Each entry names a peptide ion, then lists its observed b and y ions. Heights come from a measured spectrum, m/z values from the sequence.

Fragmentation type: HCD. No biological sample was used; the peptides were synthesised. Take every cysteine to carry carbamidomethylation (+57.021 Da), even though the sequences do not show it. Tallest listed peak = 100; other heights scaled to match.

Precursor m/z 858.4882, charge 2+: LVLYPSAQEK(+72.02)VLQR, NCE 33
175.119 5 y1
213.160 48 b2
303.178 4 y2
326.244 21 b3
416.262 5 y3
489.307 1 b4
515.330 3 y4
522.296 1 y8++
614.338 19 y10++
695.870 4 y11++
715.446 6 y5
771.432 1 b13++
844.489 7 y6
972.547 9 y7
1043.584 8 y8
1130.616 14 y9
1227.669 100 y10
1390.733 14 y11
1503.817 7 y12

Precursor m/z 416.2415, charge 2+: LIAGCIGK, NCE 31
147.113 4 y1
204.134 22 y2
227.175 16 b2
298.213 1 b3
317.218 9 y3
355.234 1 b4
359.699 1 y7++
477.249 4 y4
515.265 1 b5
534.270 12 y5
605.308 100 y6
628.349 1 b6
685.370 1 b7
718.392 13 y7

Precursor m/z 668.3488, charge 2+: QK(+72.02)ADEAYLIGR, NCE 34
175.119 96 y1
232.140 23 y2
329.182 7 b2
345.224 10 y3
358.167 14 b6++
458.309 12 y4
515.246 8 b4
621.372 19 y5
692.409 21 y6
821.452 20 y7
936.479 31 y8
1007.516 61 y9
1161.579 100 b10

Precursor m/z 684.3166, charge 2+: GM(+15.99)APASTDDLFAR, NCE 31
175.119 51 y1
205.064 100 b2
246.156 17 y2
276.101 33 b3
393.224 6 y3
419.209 1 y7++
444.191 7 b5
506.309 38 y4
531.223 6 b6
546.770 61 y10++
582.288 8 y11++
621.336 14 y5
736.362 16 y6
837.410 18 y7
924.442 48 y8
995.479 34 y9
1092.532 85 y10
1163.569 25 y11

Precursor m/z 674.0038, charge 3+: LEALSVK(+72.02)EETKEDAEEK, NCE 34
147.113 25 y1
243.134 100 b2
276.155 26 y2
314.171 47 b3
405.198 5 y3
475.227 3 y8++
476.235 20 y4
591.262 9 y5
704.328 40 y11++
720.305 13 y6
753.862 25 y12++
797.378 46 y13++
848.400 12 y7
853.920 19 y14++
889.439 41 y15++
949.447 21 y8
953.960 7 y16++
1078.490 27 y9
1207.532 40 y10
1407.649 32 y11
1506.717 5 y12
1593.749 9 y13

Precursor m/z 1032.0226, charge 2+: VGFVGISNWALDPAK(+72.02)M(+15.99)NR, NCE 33
157.097 5 b2
175.119 10 y1
289.162 6 y2
304.166 31 b3
403.234 4 b4
436.197 5 y3
460.255 10 b5
636.313 5 y4
804.403 100 y6
919.430 21 y7
1032.514 15 y8
1103.551 24 y9
1289.631 11 y10
1403.674 10 y11
1427.732 25 b14
1490.706 21 y12
1660.811 6 y14

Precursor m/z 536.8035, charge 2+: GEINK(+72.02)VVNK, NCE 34
147.113 22 y1
187.071 45 b2
261.156 50 y2
300.155 7 b3
330.208 1 y5++
360.224 43 y3
387.229 5 y6++
414.198 4 b4
443.771 7 y7++
459.293 38 y4
614.314 7 b5
659.409 37 y5
713.383 3 b6
773.452 100 y6
812.451 1 b7
886.536 36 y7

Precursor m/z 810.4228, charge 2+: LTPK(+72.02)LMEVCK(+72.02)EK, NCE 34
147.113 62 y1
215.139 81 b2
276.155 37 y2
476.271 100 y3
512.308 27 b4

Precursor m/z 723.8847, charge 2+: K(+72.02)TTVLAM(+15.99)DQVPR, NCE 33
175.119 17 y1
272.172 58 y2
302.171 68 b2
371.240 10 y3
381.184 2 y6++
403.219 55 b3
416.703 2 y7++
473.245 4 y8++
499.299 40 y4
502.287 11 b4
522.779 1 y9++
614.326 20 y5
615.371 3 b5
686.408 1 b6
761.361 30 y6
832.398 87 y7
945.482 100 y8
948.471 2 b8
1044.551 36 y9
1076.529 2 b9
1145.598 73 y10
1246.646 23 y11

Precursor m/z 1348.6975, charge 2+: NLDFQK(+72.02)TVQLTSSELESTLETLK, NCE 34
147.113 16 y1
228.134 100 b2
260.197 13 y2
343.161 75 b3
361.245 29 y3
490.230 26 b4
490.287 34 y4
603.371 25 y5
618.288 20 b5
704.419 27 y6
791.451 47 y7
818.404 26 b6
919.452 10 b7
920.494 29 y8
1018.520 7 b8
1033.578 27 y9
1162.620 12 y10
1249.652 22 y11
1259.663 4 b10
1336.684 40 y12
1437.732 53 y13
1550.816 32 y14
1663.817 4 b14
1678.875 24 y15
1777.943 16 y16
1878.991 20 y17

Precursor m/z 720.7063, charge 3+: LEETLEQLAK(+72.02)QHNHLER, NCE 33
175.119 61 y1
243.134 100 b2
304.162 16 y2
372.177 17 b3
403.207 8 y6++
417.246 21 y3
473.224 18 b4
554.305 27 y4
567.294 22 y8++
602.813 47 y9++
659.355 36 y10++
668.347 42 y5
723.384 29 y11++
787.905 71 y12++
805.406 55 y6
844.447 56 y13++
894.971 50 y14++
933.465 60 y7
959.492 74 y15++
1024.014 27 y16++
1027.531 4 b9
1133.581 48 y8
1204.618 68 y9
1317.702 24 y10
1445.761 12 y11
1574.803 6 y12
1743.866 4 b14

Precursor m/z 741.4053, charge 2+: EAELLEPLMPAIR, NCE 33
175.119 7 y1
201.087 9 b2
288.203 1 y2
330.130 22 b3
399.239 2 y7++
443.214 9 b4
456.293 14 y4
556.298 3 b5
587.333 4 y5
685.340 1 b6
700.417 3 y6
797.470 100 y7
926.513 43 y8
1039.597 27 y9
1152.681 6 y10
1281.724 1 y11

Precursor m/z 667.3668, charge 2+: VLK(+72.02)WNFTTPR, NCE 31
175.119 39 y1
213.160 26 b2
272.172 31 y2
368.193 3 y6++
373.219 16 y3
413.276 54 b3
474.267 13 y4
561.291 7 y8++
617.833 2 y9++
621.336 14 y5
713.398 2 b5
735.378 74 y6
921.458 100 y7
961.514 1 b7
1121.574 54 y8
1234.658 5 y9

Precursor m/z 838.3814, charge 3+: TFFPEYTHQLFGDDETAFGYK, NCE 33
147.113 14 y1
249.123 100 b2
310.176 14 y2
367.198 29 y3
396.192 6 b3
514.266 27 y4
585.303 12 y5
686.351 15 y6
792.362 2 b13++
814.373 9 y14++
815.393 13 y7
864.897 5 y15++
930.420 14 y8
946.429 9 y16++
1010.950 4 y17++
1045.447 8 y9
1059.476 38 y18++
1102.469 39 y10
1102.484 39 b19++
1133.010 14 y19++
1249.537 37 y11
1362.621 27 y12
1468.690 3 b12
1490.680 12 y13
1627.739 8 y14
1728.786 4 y15